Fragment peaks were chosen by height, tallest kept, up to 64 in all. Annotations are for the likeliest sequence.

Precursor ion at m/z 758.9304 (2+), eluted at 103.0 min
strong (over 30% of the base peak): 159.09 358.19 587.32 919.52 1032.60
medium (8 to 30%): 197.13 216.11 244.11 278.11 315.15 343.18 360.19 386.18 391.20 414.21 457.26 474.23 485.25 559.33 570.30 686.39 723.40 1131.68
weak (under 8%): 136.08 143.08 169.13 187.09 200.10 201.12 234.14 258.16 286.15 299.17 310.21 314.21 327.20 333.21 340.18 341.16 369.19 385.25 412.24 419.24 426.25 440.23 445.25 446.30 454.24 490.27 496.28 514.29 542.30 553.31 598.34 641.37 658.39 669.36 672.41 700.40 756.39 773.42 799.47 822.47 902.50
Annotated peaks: 919.52 = y8, 587.32 = internal PVYNL, 358.19 = a4, 159.09 = immonium W, 1032.60 = y9, 474.23 = internal PVYN, 386.18 = b4, 485.25 = b5, 686.39 = internal PVYNLV, 723.40 = y6, 457.26 = a5, 391.20 = internal YNL, 360.19 = internal PVY, 414.21 = internal AGWV, 1131.68 = y10, 343.18 = internal GWV, 315.15 = internal AGW, 902.50 = y8-NH3, 234.14 = y2, 200.10 = b3, 490.27 = internal VYNL, 333.21 = y3, 327.20 = internal NLV, 446.30 = y4, 136.08 = immonium Y, 598.34 = b6, 143.08 = b2, 310.21 = internal VIP, 822.47 = y7
Best hit: AAGWVIPVYNLVSK
Chance of being right: 0.99
Elemental formula: C73H113N17O18
Calculated monoisotopic mass: 1515.8449 Da
Matched intensity: 71%
Observed mass: 1515.846 Da
Residues the ladder does not order: Y9-N10, S13-K14

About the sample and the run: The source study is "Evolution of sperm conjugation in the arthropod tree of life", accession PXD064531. Conditions of this sample: organism: Cuerna striata; material: spermatostyles (pooled from several males); extract: SDS-PAGE gel slice, in-gel tryptic digest; fraction: gel slice 4. Protease for the digest: trypsin. Acquired on Orbitrap Fusion Lumos.